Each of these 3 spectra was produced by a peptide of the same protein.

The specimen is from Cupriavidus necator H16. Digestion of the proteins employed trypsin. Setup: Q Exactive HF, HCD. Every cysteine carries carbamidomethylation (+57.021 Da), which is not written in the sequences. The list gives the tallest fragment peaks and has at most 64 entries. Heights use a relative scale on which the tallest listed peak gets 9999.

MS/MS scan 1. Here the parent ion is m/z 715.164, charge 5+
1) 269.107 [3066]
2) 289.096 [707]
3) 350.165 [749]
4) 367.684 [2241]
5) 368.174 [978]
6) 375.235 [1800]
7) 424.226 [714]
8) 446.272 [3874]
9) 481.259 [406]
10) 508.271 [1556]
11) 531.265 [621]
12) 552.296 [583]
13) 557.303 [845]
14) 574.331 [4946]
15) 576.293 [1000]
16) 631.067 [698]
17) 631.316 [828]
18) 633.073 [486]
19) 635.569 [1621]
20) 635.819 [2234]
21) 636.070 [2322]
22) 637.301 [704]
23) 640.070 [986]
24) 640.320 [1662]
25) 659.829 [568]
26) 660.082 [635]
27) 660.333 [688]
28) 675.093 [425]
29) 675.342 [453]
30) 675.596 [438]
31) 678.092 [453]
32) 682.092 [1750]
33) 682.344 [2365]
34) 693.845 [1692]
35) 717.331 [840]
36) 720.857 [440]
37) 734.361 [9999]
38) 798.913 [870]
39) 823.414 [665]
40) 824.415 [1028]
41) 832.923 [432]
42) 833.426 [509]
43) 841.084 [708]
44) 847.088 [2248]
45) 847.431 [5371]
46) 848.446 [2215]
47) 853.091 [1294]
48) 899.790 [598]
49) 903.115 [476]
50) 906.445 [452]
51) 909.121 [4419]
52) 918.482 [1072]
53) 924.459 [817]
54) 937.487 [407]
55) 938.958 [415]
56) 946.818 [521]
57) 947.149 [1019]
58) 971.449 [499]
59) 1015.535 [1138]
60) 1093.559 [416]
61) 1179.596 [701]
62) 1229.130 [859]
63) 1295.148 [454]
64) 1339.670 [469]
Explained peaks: {"375.24": "y3 +SIR", "446.27": "y4 +A", "574.33": "y5 +Q", "734.36": "y6 +C", "367.68": "y6^2+", "424.23": "y7^2+ +I", "918.48": "y8 +A", "1015.54": "y9 +P", "508.27": "y9^2+", "938.96": "y17^2+", "1093.56": "y20^2+ +PIV", "269.11": "b2 +HM", "368.17": "b3 +V", "481.26": "b4 +L", "552.30": "b5 +A", "823.41": "b8 +AAE", "924.46": "b9 +T", "531.27": "b10^2+ +H", "637.30": "b12^2+ +PD", "693.85": "b13^2+ +I", "798.91": "b15^2+ +PI", "848.45": "b16^2+ +V", "853.09": "b24^3+", "909.12": "b26^3+ +PA", "946.82": "b27^3+ +I", "557.30": "y5-NH3", "717.33": "y6-NH3", "350.17": "b3-H2O", "906.45": "b9-H2O", "289.10": "int CQ", "947.15": "b27^3+ M+1"}
Shortlist:
  HMVLAAAETHPDIPIVLHQDHGSSPAICQASIR: 99%

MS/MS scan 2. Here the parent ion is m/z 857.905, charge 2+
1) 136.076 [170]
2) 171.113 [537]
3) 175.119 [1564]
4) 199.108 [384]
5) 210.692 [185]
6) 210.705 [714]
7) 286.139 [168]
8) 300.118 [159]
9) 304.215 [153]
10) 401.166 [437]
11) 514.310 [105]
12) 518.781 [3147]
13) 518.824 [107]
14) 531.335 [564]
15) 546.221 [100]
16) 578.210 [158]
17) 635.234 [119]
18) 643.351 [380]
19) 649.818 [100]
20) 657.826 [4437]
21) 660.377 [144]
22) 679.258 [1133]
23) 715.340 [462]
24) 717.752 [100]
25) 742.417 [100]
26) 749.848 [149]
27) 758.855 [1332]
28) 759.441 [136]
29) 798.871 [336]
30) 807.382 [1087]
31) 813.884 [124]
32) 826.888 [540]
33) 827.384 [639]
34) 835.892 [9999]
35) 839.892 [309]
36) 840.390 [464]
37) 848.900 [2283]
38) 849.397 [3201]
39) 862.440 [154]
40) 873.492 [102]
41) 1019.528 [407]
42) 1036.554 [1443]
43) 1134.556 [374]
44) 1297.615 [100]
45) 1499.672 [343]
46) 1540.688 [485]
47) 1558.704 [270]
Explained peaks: {"175.12": "y1 +R", "531.34": "y4 +VTR", "660.38": "y5 +E", "759.44": "y6 +V", "873.49": "y7 +N", "1036.55": "y8 +Y", "518.78": "y8^2+", "657.83": "y10^2+ +YD", "715.34": "y11^2+ +D", "758.86": "y12^2+ +S", "807.38": "y13^2+ +P", "199.11": "b2 +TP", "286.14": "b3 +S", "401.17": "b4 +D", "679.26": "b6 +YD", "1540.69": "b13", "514.31": "y4-NH3", "643.35": "y5-NH3", "742.42": "y6-NH3", "1019.53": "y8-NH3", "1134.56": "y9-NH3", "1297.62": "y10-NH3", "1499.67": "y12-NH3", "749.85": "y12-H2O^2+", "798.87": "y13-NH3^2+", "546.22": "b5-H2O", "171.11": "a2", "848.90": "precursor-H2O^2+", "849.40": "precursor-NH3^2+", "300.12": "int PSD", "578.21": "int PSDYD", "136.08": "immonium Y"}
Shortlist:
  TPSDYDYNVEVTRR: 99%

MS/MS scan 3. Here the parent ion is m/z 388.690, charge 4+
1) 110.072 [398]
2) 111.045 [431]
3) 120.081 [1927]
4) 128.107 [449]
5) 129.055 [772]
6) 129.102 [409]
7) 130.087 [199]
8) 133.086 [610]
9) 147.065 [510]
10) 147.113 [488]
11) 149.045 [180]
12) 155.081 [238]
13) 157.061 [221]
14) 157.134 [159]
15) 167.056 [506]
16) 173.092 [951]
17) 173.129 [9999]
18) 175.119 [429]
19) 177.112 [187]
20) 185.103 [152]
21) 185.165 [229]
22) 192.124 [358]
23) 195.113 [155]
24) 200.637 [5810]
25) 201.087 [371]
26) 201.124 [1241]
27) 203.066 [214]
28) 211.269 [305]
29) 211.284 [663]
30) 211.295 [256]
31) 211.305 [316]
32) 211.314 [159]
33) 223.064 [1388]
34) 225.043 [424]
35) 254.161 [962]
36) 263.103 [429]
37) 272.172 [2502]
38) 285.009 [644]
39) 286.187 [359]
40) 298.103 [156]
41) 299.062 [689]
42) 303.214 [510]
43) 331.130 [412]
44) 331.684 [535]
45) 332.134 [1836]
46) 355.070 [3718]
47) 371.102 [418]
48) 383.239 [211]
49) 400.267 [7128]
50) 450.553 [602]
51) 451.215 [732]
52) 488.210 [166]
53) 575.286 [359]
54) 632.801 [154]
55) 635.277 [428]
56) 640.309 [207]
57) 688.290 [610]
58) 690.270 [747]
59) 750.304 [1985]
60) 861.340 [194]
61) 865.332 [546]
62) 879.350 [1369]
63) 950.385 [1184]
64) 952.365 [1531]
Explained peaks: {"147.11": "y1 +K", "303.21": "y2 +R", "400.27": "y3 +P", "200.64": "y3^2+", "331.68": "y5^2+ +FD", "575.29": "y9^2+", "632.80": "y10^2+ +D", "451.22": "y11^3+ +S", "201.12": "b2 +SL", "129.10": "y1-H2O", "130.09": "y1-NH3", "286.19": "y2-NH3", "383.24": "y3-NH3", "192.12": "y3-NH3^2+", "173.13": "a2", "203.07": "int SD", "254.16": "int PR", "263.10": "int FD", "488.21": "int DRSE", "120.08": "immonium F"}
Shortlist:
  SLSDDRSEFDPRK: 99%

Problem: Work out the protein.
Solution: Fructose-bisphosphate aldolase, chromosomal (cbbAC, Q59100).

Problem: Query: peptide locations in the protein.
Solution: HMVLAAAETHPDIPIVLHQDHGSSPAICQASIR (64-96), TPSDYDYNVEVTRR (114-127), SLSDDRSEFDPRK (291-303).

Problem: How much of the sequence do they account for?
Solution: The coverage comes to 60 of 345 residues, or 17%.